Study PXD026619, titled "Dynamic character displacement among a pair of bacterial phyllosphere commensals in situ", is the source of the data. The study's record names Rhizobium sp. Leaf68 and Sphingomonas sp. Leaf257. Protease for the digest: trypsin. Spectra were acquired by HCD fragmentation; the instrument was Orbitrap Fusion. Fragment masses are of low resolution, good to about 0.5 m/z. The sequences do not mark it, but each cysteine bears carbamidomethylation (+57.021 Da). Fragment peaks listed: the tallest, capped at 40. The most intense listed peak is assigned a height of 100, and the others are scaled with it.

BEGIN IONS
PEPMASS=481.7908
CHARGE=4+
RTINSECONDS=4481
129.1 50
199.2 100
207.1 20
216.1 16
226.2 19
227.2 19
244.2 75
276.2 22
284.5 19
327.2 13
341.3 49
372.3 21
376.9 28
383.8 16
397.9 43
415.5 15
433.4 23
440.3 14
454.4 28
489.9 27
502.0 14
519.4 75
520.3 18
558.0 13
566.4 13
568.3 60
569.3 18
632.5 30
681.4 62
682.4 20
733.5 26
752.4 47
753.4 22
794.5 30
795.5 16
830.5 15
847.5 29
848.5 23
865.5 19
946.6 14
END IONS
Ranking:
  LIDRPAQLAVNTLFKPK, almost certain
Modifications: none
Monoisotopic mass: 1923.1306 Da
Precursor mass error: +1.8 ppm
Matched intensity: 52%
Bond coverage: 9 of 16
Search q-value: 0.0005
Residues the ladder does not order: L1-Q7, P16-K17
Labelled peaks: 129.1: y1-18, 199.2: a2, 226.2: y2-18, 244.2: y2, 372.3: y3, 397.9: b7^2+, 454.4: b8^2+, 489.9: b9^2+, 519.4: y4, 520.3: y4 isotope, 632.5: y5, 733.5: y6, 794.5: b7, 795.5: b7 isotope, 830.5: y7-17, 847.5: y7, 946.6: y8